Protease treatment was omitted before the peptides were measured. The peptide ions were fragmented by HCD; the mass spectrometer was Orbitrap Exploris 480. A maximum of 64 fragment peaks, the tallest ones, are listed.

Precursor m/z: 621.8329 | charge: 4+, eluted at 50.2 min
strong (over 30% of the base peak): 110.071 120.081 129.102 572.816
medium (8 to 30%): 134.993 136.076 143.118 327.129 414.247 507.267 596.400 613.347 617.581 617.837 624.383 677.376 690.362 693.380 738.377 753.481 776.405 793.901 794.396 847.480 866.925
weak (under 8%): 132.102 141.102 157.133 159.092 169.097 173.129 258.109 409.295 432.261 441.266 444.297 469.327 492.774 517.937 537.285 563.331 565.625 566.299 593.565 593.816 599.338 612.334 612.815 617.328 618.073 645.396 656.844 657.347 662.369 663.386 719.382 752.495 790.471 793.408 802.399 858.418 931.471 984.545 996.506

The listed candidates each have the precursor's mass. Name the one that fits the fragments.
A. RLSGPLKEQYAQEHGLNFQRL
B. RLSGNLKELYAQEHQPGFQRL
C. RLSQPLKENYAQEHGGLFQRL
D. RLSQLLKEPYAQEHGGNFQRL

A; RLSGPLKEQYAQEHGLNFQRL. The b and y ion matches total 15 for A, 6 for B, 5 for C and 4 for D.

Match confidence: 0.99
Peak identities:
110.071 imm H
120.081 imm F
132.102 y1
136.076 imm Y
258.109 int EQ
414.247 b4
432.261 b8-H2O^2
441.266 b8^2
492.774 y8^2
563.331 y4
565.625 b15^3
612.815 y10-NH3^2
613.347 b11-H2O^2
617.328 parent-H2O^4
617.581 parent-NH3^4
617.837 parent-NH3^4 13C
624.383 b6
656.844 y11^2
657.347 y11^2 13C
677.376 y5
690.362 b18^3
738.377 y12^2
793.408 y13-H2O^2
802.399 y13^2
847.480 y7
858.418 y14-NH3^2
866.925 y14^2
984.545 y8